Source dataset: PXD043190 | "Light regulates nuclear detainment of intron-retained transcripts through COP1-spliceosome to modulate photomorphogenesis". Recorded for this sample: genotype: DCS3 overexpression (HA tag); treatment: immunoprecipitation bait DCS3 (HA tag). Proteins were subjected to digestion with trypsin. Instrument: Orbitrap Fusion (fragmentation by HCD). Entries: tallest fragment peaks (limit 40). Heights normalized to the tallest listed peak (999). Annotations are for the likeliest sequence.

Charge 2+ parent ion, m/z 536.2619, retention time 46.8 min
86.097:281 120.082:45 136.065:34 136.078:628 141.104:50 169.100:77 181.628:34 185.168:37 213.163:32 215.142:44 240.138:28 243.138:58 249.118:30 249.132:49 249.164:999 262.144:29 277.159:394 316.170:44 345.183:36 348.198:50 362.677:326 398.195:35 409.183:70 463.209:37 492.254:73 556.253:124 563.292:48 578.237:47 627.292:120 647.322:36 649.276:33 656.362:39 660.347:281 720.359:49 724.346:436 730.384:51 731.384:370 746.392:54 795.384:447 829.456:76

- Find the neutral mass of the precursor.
  Taking the proton mass 1.00728 off the m/z and then multiplying by 2 gives 1070.509 Da.

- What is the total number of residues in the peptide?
  9 residues in total.

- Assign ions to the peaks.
  262.14 y2 +DK; 409.18 y3 +M(ox); 556.25 y4 +F; 627.29 y5 +A; 724.35 y6 +P; 362.68 y6++; 795.38 y7 +A; 398.20 y7++; 277.16 b2 +YI; 348.20 b3 +A; 345.18 y3-CH4SO; 492.25 y4-CH4SO; 563.29 y5-CH4SO; 660.35 y6-CH4SO; 731.38 y7-CH4SO; 249.16 a2; 141.10 int AP-CO; 169.10 int AP; 240.14 int APA; 316.17 int PAF; 463.21 int PAFM(ox); 578.24 int PAFM(ox)D; 86.10 L/I immonium; 120.08 F immonium; 136.08 Y immonium

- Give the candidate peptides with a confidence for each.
  YIAPAFM(ox)DK
Certainty: 0.99
Close rivals: none found

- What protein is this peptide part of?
  Ribulose bisphosphate carboxylase/oxygenase activase, chloroplastic (RCA, P10896), residues 132 to 140 (shared; other genes: 1).

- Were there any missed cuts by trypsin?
  Zero missed sites.